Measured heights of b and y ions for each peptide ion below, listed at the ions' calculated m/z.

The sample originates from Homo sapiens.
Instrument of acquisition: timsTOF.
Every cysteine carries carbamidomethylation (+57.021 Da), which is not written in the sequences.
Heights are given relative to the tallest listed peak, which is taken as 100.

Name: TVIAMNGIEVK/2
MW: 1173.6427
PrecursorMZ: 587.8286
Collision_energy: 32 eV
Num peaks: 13
314.207 21 b3
375.224 27 y3
385.245 32 b4
488.308 71 y4
516.285 45 b5
545.329 76 y5
659.372 44 y6
687.349 46 b7
790.413 100 y7
800.433 38 b8
861.450 36 y8
929.476 37 b9
974.534 32 y9

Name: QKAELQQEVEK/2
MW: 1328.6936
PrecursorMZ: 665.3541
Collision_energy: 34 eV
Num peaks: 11
257.161 39 b2
375.224 52 y3
504.266 64 y4
632.325 100 y5
698.383 16 b6
760.384 32 y6
826.442 14 b7
873.468 20 y7
1002.510 33 y8
1054.553 22 b9
1073.547 31 y9

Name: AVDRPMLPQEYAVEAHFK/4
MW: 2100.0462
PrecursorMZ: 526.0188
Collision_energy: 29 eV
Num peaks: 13
431.240 65 y3
442.241 63 b4
502.277 33 y4
631.320 52 y5
659.825 54 y11++
670.334 43 b6
716.367 30 y12++
730.388 67 y6
783.418 100 b7
801.425 22 y7
964.489 23 y8
1221.590 23 y10
1318.643 21 y11

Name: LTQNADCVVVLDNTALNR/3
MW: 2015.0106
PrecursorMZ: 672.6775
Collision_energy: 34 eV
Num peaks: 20
289.162 41 y2
343.198 43 b3
402.246 52 y3
457.241 50 b4
473.283 44 y4
528.278 65 b5
574.331 38 y5
643.305 32 b6
688.374 27 y6
803.335 40 b7
803.401 100 y7
901.447 48 y16++
902.404 20 b8
916.485 29 y8
1001.472 22 b9
1015.553 24 y9
1100.541 30 b10
1114.621 26 y10
1213.625 14 b11
1559.785 17 y14